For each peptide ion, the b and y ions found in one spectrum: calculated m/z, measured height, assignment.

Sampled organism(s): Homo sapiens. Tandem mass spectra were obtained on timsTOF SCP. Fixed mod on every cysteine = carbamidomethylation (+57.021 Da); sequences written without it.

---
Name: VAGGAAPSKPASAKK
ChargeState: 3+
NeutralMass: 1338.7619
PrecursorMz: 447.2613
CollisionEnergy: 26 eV
peakList:
- [585.34, 100, "y13^2+"]
- [620.85, 79, "y14^2+"]
- [601.37, 55, "y6"]
- [457.28, 36, "y9^2+"]
- [492.80, 30, "y10^2+"]
- [913.55, 28, "y9"]
- [528.31, 20, "y11^2+"]
- [556.82, 15, "y12^2+"]
- [816.49, 14, "y8"]
- [729.46, 8, "y7"]
- [504.31, 8, "y5"]
- [433.28, 6, "y4"]
- [408.75, 6, "y8^2+"]
- [228.13, 5, "b3"]
- [346.24, 5, "y3"]
- [365.23, 5, "y7^2+"]
- [301.19, 5, "y6^2+"]
- [1055.62, 4, "y11"]
- [275.21, 4, "y2"]
- [984.58, 4, "y10"]
- [1169.66, 4, "y13"]
- [611.31, 4, "b8"]
- [524.28, 3, "b7"]
- [356.19, 3, "b5"]
- [427.23, 3, "b6"]
- [285.16, 1, "b4"]

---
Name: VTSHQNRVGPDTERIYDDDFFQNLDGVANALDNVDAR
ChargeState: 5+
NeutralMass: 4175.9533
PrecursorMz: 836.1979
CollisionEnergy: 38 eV
peakList:
- [437.22, 100, "y8^2+"]
- [689.32, 89, "y6"]
- [1173.54, 81, "b20^2+"]
- [494.25, 76, "y9^2+"]
- [873.44, 74, "y8"]
- [460.25, 69, "y4"]
- [596.30, 66, "b11^2+"]
- [361.18, 66, "y3"]
- [721.87, 64, "y14^2+"]
- [246.16, 63, "y2"]
- [1042.49, 55, "b18^2+"]
- [1247.08, 51, "b21^2+"]
- [553.27, 45, "b5"]
- [987.49, 43, "y9"]
- [802.41, 37, "y7"]
- [1214.61, 31, "y12"]
- [1100.01, 30, "b19^2+"]
- [607.81, 24, "y12^2+"]
- [1058.52, 23, "y10"]
- [574.29, 16, "y5"]

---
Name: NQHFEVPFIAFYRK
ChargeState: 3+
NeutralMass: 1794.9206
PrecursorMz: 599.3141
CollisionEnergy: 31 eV
peakList:
- [426.70, 100, "b7^2+"]
- [656.28, 46, "b5"]
- [755.35, 45, "b6"]
- [613.35, 39, "y4"]
- [999.47, 34, "b8"]
- [665.83, 31, "b11^2+"]
- [797.47, 30, "y6"]
- [684.38, 29, "y5"]
- [380.17, 27, "b3"]

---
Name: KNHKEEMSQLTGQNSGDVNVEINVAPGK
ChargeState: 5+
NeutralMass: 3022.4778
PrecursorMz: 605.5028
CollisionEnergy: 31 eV
peakList:
- [613.30, 100, "b10^2+"]
- [471.29, 93, "y5"]
- [756.37, 77, "b13^2+"]
- [766.38, 75, "b6"]
- [372.22, 73, "y4"]
- [585.34, 70, "y6"]
- [380.20, 67, "b3"]
- [301.19, 60, "y3"]
- [942.93, 59, "b17^2+"]
- [992.46, 55, "b18^2+"]
- [508.30, 51, "b4"]
- [827.46, 51, "y8"]
- [813.39, 51, "b14^2+"]
- [349.71, 44, "y7^2+"]
- [1112.52, 43, "b9"]
- [897.42, 41, "b7"]
- [698.42, 40, "y7"]
- [926.53, 33, "y9"]
- [1040.57, 33, "y10"]
- [556.76, 9, "b9^2+"]
- [1049.48, 6, "b19^2+"]

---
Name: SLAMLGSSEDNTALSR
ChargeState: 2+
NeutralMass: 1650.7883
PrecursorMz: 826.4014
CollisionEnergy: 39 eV
peakList:
- [1079.50, 100, "y10"]
- [905.43, 98, "y8"]
- [403.20, 80, "b4"]
- [661.36, 68, "y6"]
- [776.39, 59, "y7"]
- [992.46, 58, "y9"]
- [660.34, 57, "b7"]
- [1136.52, 50, "y11"]
- [547.32, 47, "y5"]
- [516.29, 12, "b5"]

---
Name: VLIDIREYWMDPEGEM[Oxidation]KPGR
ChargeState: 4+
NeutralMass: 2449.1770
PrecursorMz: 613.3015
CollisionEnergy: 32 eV
peakList:
- [508.75, 100, "y9^2+"]
- [790.39, 93, "y7"]
- [395.70, 89, "y7^2+"]
- [604.32, 77, "y5"]
- [329.19, 67, "y3"]
- [710.46, 48, "b6"]
- [919.43, 41, "y8"]
- [1016.48, 38, "y9"]
- [1002.56, 35, "b8"]

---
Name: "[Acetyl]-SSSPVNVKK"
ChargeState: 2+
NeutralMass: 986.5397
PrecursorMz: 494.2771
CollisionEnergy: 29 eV
peakList:
- [684.44, 100, "y6"]
- [488.32, 33, "y4"]
- [587.39, 21, "y5"]
- [858.50, 17, "y8"]
- [275.21, 15, "y2"]
- [771.47, 13, "y7"]
- [374.28, 9, "y3"]
- [304.11, 8, "b3"]
- [401.17, 7, "b4"]
- [217.08, 7, "b2"]
- [614.28, 7, "b6"]
- [713.35, 6, "b7"]
- [500.24, 6, "b5"]

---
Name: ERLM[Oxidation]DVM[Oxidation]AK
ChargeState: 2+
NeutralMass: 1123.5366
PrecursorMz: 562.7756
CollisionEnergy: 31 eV
peakList:
- [760.37, 100, "b6"]
- [464.25, 91, "y4"]
- [546.27, 84, "b4"]
- [399.24, 81, "b3"]
- [365.19, 78, "y3"]
- [661.30, 78, "b5"]
- [907.40, 75, "b7"]
- [579.28, 62, "y5"]
- [726.32, 45, "y6"]
- [978.44, 38, "b8"]

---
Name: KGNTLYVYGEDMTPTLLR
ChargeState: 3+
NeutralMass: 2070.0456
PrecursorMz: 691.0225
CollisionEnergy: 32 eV
peakList:
- [470.25, 100, "b8^2+"]
- [620.80, 93, "b11^2+"]
- [776.43, 75, "b7"]
- [1125.56, 74, "b10"]
- [599.39, 63, "y5"]
- [514.30, 50, "b5"]
- [502.33, 43, "y4"]
- [700.44, 37, "y6"]
- [831.48, 35, "y7"]